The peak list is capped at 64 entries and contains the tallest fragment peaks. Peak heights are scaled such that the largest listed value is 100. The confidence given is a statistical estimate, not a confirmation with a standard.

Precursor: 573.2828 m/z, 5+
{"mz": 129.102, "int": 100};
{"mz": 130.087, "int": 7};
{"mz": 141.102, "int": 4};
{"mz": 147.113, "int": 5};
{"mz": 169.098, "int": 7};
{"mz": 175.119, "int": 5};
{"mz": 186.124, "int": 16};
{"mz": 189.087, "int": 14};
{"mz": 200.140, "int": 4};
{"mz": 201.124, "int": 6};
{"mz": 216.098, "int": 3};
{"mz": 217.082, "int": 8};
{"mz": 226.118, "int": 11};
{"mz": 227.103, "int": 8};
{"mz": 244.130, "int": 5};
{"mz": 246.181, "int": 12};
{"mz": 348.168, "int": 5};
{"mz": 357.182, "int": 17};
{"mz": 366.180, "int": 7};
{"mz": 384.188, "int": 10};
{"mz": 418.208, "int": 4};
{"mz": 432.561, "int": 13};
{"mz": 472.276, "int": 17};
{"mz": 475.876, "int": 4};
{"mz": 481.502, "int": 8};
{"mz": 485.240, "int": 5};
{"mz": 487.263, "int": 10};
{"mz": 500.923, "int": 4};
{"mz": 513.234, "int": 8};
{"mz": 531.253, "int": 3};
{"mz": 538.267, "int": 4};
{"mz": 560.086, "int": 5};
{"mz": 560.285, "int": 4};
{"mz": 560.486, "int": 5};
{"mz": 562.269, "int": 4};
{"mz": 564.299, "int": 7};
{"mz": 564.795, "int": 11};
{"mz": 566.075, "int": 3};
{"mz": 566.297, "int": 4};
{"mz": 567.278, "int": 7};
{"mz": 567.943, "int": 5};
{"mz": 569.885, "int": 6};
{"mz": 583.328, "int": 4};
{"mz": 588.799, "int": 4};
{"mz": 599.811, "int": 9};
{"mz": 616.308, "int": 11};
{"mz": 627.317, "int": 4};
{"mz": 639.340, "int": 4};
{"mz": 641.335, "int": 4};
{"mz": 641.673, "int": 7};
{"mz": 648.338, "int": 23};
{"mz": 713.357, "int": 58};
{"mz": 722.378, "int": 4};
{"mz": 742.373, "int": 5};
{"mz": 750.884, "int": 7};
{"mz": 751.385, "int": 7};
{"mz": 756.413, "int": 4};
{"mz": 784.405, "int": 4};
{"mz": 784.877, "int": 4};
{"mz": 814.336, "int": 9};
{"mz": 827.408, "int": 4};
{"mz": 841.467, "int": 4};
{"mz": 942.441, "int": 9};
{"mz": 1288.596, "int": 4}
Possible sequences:
  (+42.01)-QGRSEGEGKPQGEGKPASQAKPESQPR (prob. 90%)
Modifications: acetylation on the N-terminus
Formula: C117H192N40O44
Precursor error: -8.4 ppm
Protein match: Transcription elongation factor A protein-like 3 (TCEAL3, Q969E4)
Taxon: Homo sapiens
Peak assignments: 175.12 -> y1 | 487.26 -> y4 | 616.31 -> y5 | 713.36 -> y6 | 357.18 -> y6^2 | 564.30 -> y10^2 | 599.81 -> y11^2 | 648.34 -> y12^2 | 432.56 -> y12^3 | 639.34 -> y12-H2O^2 | 569.89 -> precursor-NH3^5 | 384.19 -> internal PASQ

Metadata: The sample comes from Homo sapiens. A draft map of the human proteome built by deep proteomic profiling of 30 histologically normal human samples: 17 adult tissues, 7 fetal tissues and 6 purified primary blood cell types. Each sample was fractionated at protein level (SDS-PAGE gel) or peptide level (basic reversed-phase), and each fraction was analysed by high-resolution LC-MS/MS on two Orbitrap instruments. The digestion used trypsin. Fragmentation type: HCD.